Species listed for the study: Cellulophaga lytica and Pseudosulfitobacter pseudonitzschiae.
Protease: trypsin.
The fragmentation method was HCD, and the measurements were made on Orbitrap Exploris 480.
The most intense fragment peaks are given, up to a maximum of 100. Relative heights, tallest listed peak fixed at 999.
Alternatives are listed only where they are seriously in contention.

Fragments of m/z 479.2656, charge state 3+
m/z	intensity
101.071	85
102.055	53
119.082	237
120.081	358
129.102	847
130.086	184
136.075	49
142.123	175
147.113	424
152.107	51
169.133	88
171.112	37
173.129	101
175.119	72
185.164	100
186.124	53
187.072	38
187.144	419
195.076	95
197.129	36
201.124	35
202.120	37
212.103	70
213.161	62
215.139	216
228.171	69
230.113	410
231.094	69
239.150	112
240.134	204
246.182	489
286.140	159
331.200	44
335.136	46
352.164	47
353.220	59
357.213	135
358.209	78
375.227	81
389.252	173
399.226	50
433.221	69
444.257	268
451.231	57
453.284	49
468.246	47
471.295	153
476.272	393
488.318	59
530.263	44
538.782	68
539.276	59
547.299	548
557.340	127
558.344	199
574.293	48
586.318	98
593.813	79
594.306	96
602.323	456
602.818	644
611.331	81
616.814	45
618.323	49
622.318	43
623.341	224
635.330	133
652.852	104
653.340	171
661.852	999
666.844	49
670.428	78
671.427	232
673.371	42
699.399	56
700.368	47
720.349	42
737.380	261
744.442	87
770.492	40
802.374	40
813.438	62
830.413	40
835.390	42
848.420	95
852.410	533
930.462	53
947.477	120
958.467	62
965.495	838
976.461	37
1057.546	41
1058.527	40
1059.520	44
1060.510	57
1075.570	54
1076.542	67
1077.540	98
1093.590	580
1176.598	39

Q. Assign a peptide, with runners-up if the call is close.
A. ITQKLDNFTEVK (confident)

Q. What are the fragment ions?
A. 101.071 is immonium Q | 102.055 is immonium E | 120.081 is immonium F | 129.102 is y1-H2O | 130.086 is y1-NH3 | 147.113 is y1 | 187.144 is a2 | 197.129 is b2-H2O | 202.120 is internal-TQ-CO | 212.103 is internal-TQ-H2O | 215.139 is b2 | 228.171 is y2-H2O | 230.113 is internal-TQ | 246.182 is y2 | 357.213 is y3-H2O | 358.209 is internal-TQK | 375.227 is y3 | 453.284 is b4-H2O | 471.295 is b4 | 476.272 is y4 | 538.782 is y9-NH3(2+) | 547.299 is y9(2+) | 602.323 is y10-H2O(2+) | 602.818 is y10-NH3(2+) | 611.331 is y10(2+) | 623.341 is y5 | 652.852 is y11-H2O(2+) | 653.340 is y11-NH3(2+) | 661.852 is y11(2+) | 699.399 is b6 | 737.380 is y6 | 835.390 is y7-NH3 | 852.410 is y7 | 947.477 is y8-H2O | 965.495 is y8 | 1075.570 is y9-H2O | 1093.590 is y9
Likely co-fragmented peptide: ADVIIPATR [z=2] - 175.119 is y1 | 187.072 is b2 | 286.140 is b3 | 399.226 is b4 | 444.257 is y4 | 557.340 is y5 | 670.428 is y6